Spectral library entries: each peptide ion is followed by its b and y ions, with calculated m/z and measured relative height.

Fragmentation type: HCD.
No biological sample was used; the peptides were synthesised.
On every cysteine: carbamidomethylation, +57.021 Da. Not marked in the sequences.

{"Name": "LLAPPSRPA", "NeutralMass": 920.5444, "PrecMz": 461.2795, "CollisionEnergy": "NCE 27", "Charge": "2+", "mass_to_charge": [187.108, 227.175, 264.150, 298.213, 312.677, 343.209, 348.195, 395.265, 404.737, 430.241, 527.294, 624.346, 695.383, 735.451, 808.468], "I": [1, 37, 3, 10, 100, 1, 12, 1, 1, 1, 34, 53, 37, 1, 2], "annotation": ["y2", "b2", "y5++", "b3", "y6++", "y3", "y7++", "b4", "y8++", "y4", "y5", "y6", "y7", "b7", "y8"]}

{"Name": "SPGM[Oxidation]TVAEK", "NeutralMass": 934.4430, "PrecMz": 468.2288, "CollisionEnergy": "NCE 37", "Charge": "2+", "mass_to_charge": [147.113, 185.092, 242.114, 276.155, 347.193, 424.713, 446.261, 547.309, 694.344, 751.365], "I": [100, 41, 35, 35, 59, 89, 28, 42, 15, 81], "annotation": ["y1", "b2", "b3", "y2", "y3", "y8++", "y4", "y5", "y6", "y7"]}

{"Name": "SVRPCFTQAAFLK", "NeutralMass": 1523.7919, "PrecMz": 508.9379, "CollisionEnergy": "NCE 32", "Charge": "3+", "mass_to_charge": [147.113, 172.108, 187.108, 204.136, 220.634, 239.655, 260.197, 275.173, 300.650, 339.203, 343.209, 374.184, 389.727, 407.265, 424.708, 440.262, 478.302, 488.737, 524.256, 543.276, 549.340, 559.774, 591.802, 600.292, 633.308, 669.853, 677.398, 747.361, 778.446, 848.408, 925.514, 976.467, 1047.504, 1085.545, 1118.541], "I": [33, 2, 19, 1, 1, 1, 34, 1, 18, 2, 37, 15, 4, 32, 53, 3, 43, 6, 9, 1, 96, 2, 5, 100, 1, 39, 63, 55, 34, 19, 5, 5, 1, 1, 1], "annotation": ["y1", "b3++", "b2", "y3++", "b4++", "y4++", "y2", "y5++", "b5++", "y6++", "b3", "b6++", "y7++", "y3", "b7++", "b4", "y4", "b8++", "b9++", "y9++", "y5", "b10++", "y10++", "b5", "b11++", "y11++", "y6", "b6", "y7", "b7", "y8", "b8", "b9", "y9", "b10"]}

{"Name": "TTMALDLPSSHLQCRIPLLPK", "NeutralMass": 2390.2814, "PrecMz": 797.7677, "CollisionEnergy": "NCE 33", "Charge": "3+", "mass_to_charge": [147.113, 203.103, 244.166, 334.143, 357.250, 405.180, 518.264, 567.386, 633.291, 680.471, 731.422, 746.375, 774.938, 823.464, 836.572, 880.006, 937.519, 994.062, 996.602, 1029.580, 1074.569, 1095.100, 1124.661, 1237.745, 1374.804, 1548.868, 1645.921], "I": [18, 34, 100, 22, 16, 23, 3, 15, 6, 2, 5, 6, 8, 67, 4, 29, 23, 17, 7, 16, 3, 6, 10, 13, 16, 4, 10], "annotation": ["y1", "b2", "y2", "b3", "y3", "b4", "b5", "y5", "b6", "y6", "y12++", "b7", "y13++", "y14++", "y7", "y15++", "y16++", "y17++", "y8", "y18++", "b19++", "y19++", "y9", "y10", "y11", "y13", "y14"]}

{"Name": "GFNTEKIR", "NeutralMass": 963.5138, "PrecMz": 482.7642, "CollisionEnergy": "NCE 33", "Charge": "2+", "mass_to_charge": [175.119, 205.097, 273.174, 288.203, 319.140, 323.698, 380.719, 416.298, 420.188, 454.253, 545.341, 549.230, 646.388, 760.431, 790.409], "I": [41, 38, 1, 20, 8, 13, 45, 37, 4, 19, 49, 1, 73, 100, 2], "annotation": ["y1", "b2", "y4++", "y2", "b3", "y5++", "y6++", "y3", "b4", "y7++", "y4", "b5", "y5", "y6", "b7"]}

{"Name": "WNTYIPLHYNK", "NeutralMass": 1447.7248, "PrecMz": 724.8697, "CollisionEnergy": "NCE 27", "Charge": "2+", "mass_to_charge": [147.113, 261.156, 301.130, 386.211, 402.177, 424.219, 442.753, 561.278, 565.241, 574.809, 631.830, 674.362, 678.325, 771.415, 884.499, 888.461, 1025.520, 1047.562, 1148.610, 1188.584, 1262.653, 1302.627], "I": [3, 6, 25, 1, 14, 8, 1, 13, 6, 3, 4, 2, 6, 100, 24, 2, 2, 18, 31, 2, 8, 1], "annotation": ["y1", "y2", "b2", "y6++", "b3", "y3", "y7++", "y4", "b4", "y9++", "y10++", "y5", "b5", "y6", "y7", "b7", "b8", "y8", "y9", "b9", "y10", "b10"]}

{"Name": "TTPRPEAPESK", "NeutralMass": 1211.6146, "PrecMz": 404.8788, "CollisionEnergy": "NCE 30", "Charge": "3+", "mass_to_charge": [147.113, 203.103, 230.624, 234.145, 300.155, 363.187, 379.190, 457.241, 460.240, 505.767, 531.277, 556.291, 753.389, 757.373, 850.442], "I": [11, 19, 3, 38, 1, 2, 1, 2, 11, 100, 5, 5, 1, 9, 1], "annotation": ["y1", "b2", "y4++", "y2", "b3", "y3", "y7++", "y8++", "y4", "y9++", "y5", "y10++", "b7", "y7", "b8"]}